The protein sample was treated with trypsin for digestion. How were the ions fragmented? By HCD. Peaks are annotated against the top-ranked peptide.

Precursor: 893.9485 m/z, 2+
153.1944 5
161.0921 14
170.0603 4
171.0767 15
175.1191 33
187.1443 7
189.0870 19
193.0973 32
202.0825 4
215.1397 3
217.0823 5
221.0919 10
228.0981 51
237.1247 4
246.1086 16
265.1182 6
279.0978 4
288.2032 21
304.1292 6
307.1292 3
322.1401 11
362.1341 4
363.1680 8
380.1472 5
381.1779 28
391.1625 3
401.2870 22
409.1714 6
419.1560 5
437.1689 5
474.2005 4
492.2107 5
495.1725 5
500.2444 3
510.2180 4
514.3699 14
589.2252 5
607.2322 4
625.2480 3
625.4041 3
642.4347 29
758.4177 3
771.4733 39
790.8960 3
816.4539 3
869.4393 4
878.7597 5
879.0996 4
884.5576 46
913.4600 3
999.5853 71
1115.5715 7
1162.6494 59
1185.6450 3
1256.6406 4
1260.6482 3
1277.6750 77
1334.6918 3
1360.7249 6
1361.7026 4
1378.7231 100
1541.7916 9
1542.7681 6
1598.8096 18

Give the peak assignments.
161.0921 a2, 171.0767 b2-H2O, 175.1191 y1, 189.0870 b2, 193.0973 GY-CO internal, 217.0823 TD internal, 221.0919 GY internal, 228.0981 b3-H2O, 237.1247 YT-CO internal, 246.1086 b3, 265.1182 YT internal, 279.0978 DY internal, 288.2032 y2, 304.1292 TGY-H2O internal, 322.1401 TGY internal, 362.1341 YTD-H2O internal, 380.1472 YTD internal, 381.1779 a4, 391.1625 b4-H2O, 401.2870 y3, 409.1714 b4, 437.1689 GYTD internal, 492.2107 b5-H2O, 495.1725 TDYD internal, 510.2180 b5, 514.3699 y4, 607.2322 b6-H2O, 625.2480 b6, 625.4041 y5-NH3, 642.4347 y5, 771.4733 y6, 790.8960 y13-H2O++, 884.5576 y7, 999.5853 y8, 1162.6494 y9, 1260.6482 y10-NH3, 1277.6750 y10, 1361.7026 y11-NH3, 1378.7231 y11, 1541.7916 y12, 1598.8096 y13

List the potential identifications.
STGYTDYDLEQIILR
Assignment confidence: confident
Other candidates: none found

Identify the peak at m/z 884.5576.
m/z 884.5576 is identified as y7, representing the last 7 residues (LEQIILR), charge 1+.

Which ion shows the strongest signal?
m/z 1378.7231 is labelled y11, which refers to the last 11 residues (TDYDLEQIILR), charge 1+.